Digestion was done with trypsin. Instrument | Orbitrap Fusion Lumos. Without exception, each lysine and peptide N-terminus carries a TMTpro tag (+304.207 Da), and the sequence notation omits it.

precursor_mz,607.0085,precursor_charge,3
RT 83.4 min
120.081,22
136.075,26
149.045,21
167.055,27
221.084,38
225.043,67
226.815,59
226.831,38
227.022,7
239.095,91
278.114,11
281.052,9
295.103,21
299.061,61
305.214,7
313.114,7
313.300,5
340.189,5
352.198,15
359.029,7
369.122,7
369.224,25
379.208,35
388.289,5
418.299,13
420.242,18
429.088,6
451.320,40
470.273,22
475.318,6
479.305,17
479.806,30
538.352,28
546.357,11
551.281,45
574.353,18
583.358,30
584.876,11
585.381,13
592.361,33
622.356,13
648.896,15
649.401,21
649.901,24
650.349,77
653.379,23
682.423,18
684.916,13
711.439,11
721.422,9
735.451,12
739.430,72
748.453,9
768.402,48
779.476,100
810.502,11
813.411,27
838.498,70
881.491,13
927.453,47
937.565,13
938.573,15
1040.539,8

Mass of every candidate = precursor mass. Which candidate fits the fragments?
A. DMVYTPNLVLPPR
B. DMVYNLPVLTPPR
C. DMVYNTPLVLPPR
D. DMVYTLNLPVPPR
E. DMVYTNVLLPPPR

The answer is B. b and y ions matched: 5 for A, 11 for B, 6 for C, 5 for D and 5 for E.

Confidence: near certain, 99%
Fragment matches: 136.075 imm Y; 305.214 whole tag; 352.198 y3-NH3+; 369.224 y3+; 420.242 b1+; 470.273 y4+; 551.281 b2+; 583.358 y5+; 622.356 a3+; 650.349 b3+; 682.423 y6+; 779.476 y7+; 813.411 b4+; 927.453 b5+; 1040.539 b6+
Likely interfering peptide: LSSFVVLDDSK/3 at m/z 606.69, with 451.320 y1+; 538.352 y2+; 592.361 b3+; 653.379 y3+; 739.430 b4+; 768.402 y4+; 838.498 b5+; 881.491 y5+; 937.565 b6+